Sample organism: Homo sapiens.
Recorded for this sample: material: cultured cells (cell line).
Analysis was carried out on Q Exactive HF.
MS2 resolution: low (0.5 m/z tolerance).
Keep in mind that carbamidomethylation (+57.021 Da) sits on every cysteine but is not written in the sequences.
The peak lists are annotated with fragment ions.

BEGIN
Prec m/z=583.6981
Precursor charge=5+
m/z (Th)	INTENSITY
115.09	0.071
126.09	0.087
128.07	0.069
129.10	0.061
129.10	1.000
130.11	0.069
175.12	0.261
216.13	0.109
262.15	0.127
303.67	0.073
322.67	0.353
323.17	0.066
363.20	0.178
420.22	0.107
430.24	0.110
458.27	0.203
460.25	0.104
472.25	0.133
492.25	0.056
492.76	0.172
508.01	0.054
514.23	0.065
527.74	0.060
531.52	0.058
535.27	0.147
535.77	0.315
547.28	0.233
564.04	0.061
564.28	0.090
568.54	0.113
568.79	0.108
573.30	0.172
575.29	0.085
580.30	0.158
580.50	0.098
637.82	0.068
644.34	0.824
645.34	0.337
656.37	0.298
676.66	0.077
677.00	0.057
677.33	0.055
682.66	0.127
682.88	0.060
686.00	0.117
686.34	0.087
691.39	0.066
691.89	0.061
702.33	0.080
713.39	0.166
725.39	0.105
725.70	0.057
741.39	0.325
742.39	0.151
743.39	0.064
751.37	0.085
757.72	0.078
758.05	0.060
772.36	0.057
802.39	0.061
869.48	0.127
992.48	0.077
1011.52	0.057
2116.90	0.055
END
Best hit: no reliable match
Observed mass: 2913.454 Da